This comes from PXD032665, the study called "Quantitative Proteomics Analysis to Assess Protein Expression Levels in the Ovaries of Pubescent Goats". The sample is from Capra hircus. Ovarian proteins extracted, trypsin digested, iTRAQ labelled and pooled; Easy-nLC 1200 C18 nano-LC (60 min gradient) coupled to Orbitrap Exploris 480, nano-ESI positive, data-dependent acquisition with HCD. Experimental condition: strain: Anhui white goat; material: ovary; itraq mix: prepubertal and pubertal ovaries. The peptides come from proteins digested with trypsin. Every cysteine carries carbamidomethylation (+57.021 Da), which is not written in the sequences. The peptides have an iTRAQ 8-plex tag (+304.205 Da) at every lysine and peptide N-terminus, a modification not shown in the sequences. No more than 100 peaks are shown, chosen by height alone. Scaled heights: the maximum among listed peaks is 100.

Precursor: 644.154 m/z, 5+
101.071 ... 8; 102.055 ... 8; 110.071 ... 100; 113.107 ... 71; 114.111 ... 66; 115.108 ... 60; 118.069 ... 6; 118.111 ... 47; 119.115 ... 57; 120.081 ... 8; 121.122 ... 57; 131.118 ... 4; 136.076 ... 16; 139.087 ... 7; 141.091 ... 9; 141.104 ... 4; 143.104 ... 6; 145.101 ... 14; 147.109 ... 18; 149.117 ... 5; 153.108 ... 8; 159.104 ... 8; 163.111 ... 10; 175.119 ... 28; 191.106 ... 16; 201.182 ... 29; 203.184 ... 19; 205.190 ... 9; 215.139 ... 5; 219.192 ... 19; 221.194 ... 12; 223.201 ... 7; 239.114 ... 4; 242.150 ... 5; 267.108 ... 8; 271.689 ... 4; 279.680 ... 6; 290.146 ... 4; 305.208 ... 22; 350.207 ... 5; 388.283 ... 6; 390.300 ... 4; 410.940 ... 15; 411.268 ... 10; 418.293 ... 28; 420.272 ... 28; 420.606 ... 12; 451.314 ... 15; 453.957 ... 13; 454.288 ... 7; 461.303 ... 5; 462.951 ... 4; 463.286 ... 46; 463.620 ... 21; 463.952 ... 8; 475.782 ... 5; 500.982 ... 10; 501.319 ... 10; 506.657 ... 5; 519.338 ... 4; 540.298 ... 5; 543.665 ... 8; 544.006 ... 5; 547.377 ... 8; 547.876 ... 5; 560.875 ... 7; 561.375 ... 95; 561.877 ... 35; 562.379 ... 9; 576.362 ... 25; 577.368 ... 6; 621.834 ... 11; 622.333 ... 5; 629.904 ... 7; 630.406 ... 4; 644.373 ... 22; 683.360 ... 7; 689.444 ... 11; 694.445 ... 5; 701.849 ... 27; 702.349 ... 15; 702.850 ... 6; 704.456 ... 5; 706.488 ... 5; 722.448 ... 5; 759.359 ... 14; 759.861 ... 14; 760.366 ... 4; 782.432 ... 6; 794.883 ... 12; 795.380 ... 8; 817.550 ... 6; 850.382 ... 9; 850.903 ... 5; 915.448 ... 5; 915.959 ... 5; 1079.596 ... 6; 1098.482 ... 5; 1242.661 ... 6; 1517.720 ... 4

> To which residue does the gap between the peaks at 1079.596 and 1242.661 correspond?
The gap amounts to 163.065; the matching residue is tyrosine (Y) at residue mass 163.063.

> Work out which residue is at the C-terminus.
R, that is, arginine.

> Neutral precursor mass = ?
3215.734 Da. Working: subtract the proton mass 1.00728 from the m/z, then multiply by 5.

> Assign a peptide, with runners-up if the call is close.
LTGIKHELQAN(deam)CYEEVKDR [firm]

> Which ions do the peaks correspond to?
y1 = 175.119, y2 = 290.146, y3 = 722.448, y4++ = 411.268, y5++ = 475.782, y6 = 1079.596, y6++ = 540.298, y7 = 1242.661, y7++ = 621.834, y8++ = 701.849, y9 = 1517.720, y9++ = 759.359, y10++ = 794.883, y12++ = 915.448, b1 = 418.293, b2 = 519.338, b3 = 576.362, b4 = 689.444, b5++ = 561.375, b6++ = 629.904, b6+++ = 420.272, b7+++ = 463.286, b8+++ = 500.982, b9+++ = 543.665, y11-NH3++ = 850.382, a1 = 390.300, int HE-CO = 239.114, int LQ = 242.150, int HE = 267.108, int TGIK = 704.456, Q immonium = 101.071, E immonium = 102.055, H immonium = 110.071, Y immonium = 136.076, reporter = 113.107, reporter = 114.111, reporter = 115.108, reporter = 118.111, reporter = 119.115, reporter = 121.122, b6+++ isotope = 420.606, b7+++ isotope = 463.620, b7+++ 2nd isotope = 463.952, b8+++ isotope = 501.319, b5++ isotope = 561.877, b5++ 2nd isotope = 562.379, b3 isotope = 577.368, y7++ isotope = 622.333, b6++ isotope = 630.406, y8++ isotope = 702.349, y8++ 2nd isotope = 702.850, y9++ isotope = 759.861, y9++ 2nd isotope = 760.366, y10++ isotope = 795.380

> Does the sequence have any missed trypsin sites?
No cut occurred after K5 and K17, so the count is 2.

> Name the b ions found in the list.
b1, b2, b3, b4, b5, b6, b7, b8 and b9.

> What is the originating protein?
ADF-H domain-containing protein (A0A8C2S6Q0), residues 223 to 241 (not unique: other genes encoding it, 3).

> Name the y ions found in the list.
y1, y2, y3, y4, y5, y6, y7, y8, y9, y10 and y12.